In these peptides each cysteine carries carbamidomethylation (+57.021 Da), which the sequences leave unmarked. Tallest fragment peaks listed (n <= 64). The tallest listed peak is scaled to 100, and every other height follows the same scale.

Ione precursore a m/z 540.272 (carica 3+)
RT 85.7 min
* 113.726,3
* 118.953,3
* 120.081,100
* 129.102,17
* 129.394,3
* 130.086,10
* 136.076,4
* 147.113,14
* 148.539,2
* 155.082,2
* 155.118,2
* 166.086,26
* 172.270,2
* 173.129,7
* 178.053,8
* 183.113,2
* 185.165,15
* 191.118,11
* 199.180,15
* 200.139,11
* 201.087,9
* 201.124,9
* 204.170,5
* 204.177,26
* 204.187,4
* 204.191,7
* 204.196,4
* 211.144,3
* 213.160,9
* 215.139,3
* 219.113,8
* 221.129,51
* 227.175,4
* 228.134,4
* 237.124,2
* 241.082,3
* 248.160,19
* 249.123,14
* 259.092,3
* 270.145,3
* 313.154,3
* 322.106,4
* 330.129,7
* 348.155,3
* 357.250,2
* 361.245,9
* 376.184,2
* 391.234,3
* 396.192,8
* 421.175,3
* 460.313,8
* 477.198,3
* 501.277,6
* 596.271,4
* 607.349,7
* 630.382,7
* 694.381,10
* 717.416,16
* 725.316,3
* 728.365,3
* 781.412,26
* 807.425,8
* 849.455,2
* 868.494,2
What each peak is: 147.113 is y1 | 248.160 is y2 | 361.245 is y3 | 460.313 is y4 | 607.349 is y5 | 694.381 is y6 | 781.412 is y7 | 249.123 is b2 | 396.192 is b3 | 596.271 is b5 | 725.316 is b6 | 129.102 is y1-18 | 130.086 is y1-17 | 630.382 is y6-64 | 717.416 is y7-64 | 221.129 is a2 | 173.129 is int(IS-28) | 183.113 is int(IS-18) | 185.165 is int(VL-28) | 191.118 is int(FA-28) | 201.087 is int(AE) | 201.124 is int(IS) | 213.160 is int(VL) | 215.139 is int(LT) | 219.113 is int(FA) | 241.082 is int(EE-18) | 259.092 is int(EE) | 322.106 is int(SSM(ox)) | 330.129 is int(AEE) | 348.155 is int(FAE) | 421.175 is int(SSM(ox)V) | 477.198 is int(FAEE) | 120.081 is Imm-F
Hits:
1. TFFAEEISSM(ox)VLTK: very high
Monoisotopic mass: 1617.7960 Da
Explained intensity: 71%
Bonds covered: 11 of 13
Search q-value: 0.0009

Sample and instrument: Proteolytic enzyme: trypsin. Analysis was carried out on Q Exactive.